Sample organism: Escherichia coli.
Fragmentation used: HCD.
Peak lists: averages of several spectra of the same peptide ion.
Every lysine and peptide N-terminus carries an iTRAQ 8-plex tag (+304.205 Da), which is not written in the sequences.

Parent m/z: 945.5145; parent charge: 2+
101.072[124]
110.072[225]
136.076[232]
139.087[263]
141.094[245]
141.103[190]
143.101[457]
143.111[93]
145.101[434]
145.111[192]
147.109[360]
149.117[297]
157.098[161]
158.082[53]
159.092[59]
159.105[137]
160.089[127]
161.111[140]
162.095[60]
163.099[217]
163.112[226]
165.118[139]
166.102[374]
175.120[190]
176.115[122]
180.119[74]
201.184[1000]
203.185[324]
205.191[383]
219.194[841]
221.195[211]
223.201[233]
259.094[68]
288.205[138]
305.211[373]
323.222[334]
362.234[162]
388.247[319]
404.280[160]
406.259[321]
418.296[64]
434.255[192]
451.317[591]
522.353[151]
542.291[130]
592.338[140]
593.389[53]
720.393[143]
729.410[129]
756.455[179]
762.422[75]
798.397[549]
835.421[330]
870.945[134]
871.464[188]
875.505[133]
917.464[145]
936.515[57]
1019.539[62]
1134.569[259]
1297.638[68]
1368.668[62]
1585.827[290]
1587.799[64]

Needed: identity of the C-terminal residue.
Lysine (K)

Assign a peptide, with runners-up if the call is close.
TWQDLADYAAK
Probability: 99%
Alternative assignments: none in contention

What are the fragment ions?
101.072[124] immonium Q
110.072[225] n/a
136.076[232] immonium Y
139.087[263] n/a
141.094[245] n/a
141.103[190] n/a
143.101[457] n/a
143.111[93] n/a
145.101[434] n/a
145.111[192] n/a
147.109[360] n/a
149.117[297] n/a
157.098[161] n/a
158.082[53] n/a
159.092[59] immonium W
159.105[137] n/a
160.089[127] n/a
161.111[140] n/a
162.095[60] n/a
163.099[217] n/a
163.112[226] n/a
165.118[139] n/a
166.102[374] n/a
175.120[190] n/a
176.115[122] n/a
180.119[74] n/a
201.184[1000] n/a
203.185[324] n/a
205.191[383] n/a
219.194[841] n/a
221.195[211] n/a
223.201[233] n/a
259.094[68] n/a
288.205[138] n/a
305.211[373] cleaved tag
323.222[334] n/a
362.234[162] n/a
388.247[319] n/a
404.280[160] n/a
406.259[321] b1
418.296[64] n/a
434.255[192] n/a
451.317[591] y1
522.353[151] y2
542.291[130] n/a
592.338[140] b2
593.389[53] y3
720.393[143] b3
729.410[129] n/a
756.455[179] y4
762.422[75] n/a
798.397[549] n/a
835.421[330] b4
870.945[134] n/a
871.464[188] n/a
875.505[133] n/a
917.464[145] n/a
936.515[57] parent-H2O++
1019.539[62] b6
1134.569[259] b7
1297.638[68] b8
1368.668[62] b9
1585.827[290] n/a
1587.799[64] n/a

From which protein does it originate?
sn-glycerol-3-phosphate-binding periplasmic protein UgpB (ugpB, P0AG80), residues 168 to 178.